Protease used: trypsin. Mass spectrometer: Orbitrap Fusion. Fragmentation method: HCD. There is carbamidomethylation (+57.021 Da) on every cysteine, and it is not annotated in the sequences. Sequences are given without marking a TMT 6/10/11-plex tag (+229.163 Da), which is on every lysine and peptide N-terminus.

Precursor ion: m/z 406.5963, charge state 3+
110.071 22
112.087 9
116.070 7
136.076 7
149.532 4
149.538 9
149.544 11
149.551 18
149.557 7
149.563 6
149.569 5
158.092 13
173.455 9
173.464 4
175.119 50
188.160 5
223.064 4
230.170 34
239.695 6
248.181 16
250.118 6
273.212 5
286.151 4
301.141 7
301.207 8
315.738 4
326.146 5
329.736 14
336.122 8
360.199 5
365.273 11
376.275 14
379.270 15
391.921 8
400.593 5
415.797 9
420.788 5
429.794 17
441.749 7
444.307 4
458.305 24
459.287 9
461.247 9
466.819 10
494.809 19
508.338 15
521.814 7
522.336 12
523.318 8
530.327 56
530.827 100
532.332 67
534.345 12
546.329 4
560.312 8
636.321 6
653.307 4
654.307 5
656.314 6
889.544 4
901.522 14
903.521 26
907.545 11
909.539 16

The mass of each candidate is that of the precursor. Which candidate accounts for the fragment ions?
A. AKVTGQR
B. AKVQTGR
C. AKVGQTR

Answer: A
Looking at matched b and y ions, we get 11 for A, 8 for B and 8 for C.

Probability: 99%
Explained peaks: 112.09: imm. R-17; 158.09: y1-17; 175.12: y1; 230.17: tag ion; 273.21: a1; 286.15: y2-17; 301.21: b1; 329.74: b2^2; 360.20: y3; 379.27: b3^2; 400.59: parent-18^3; 420.79: b4-18^2; 429.79: b4^2; 458.31: b5^2; 459.29: y6^2; 461.25: y4; 522.34: b6^2; 560.31: y5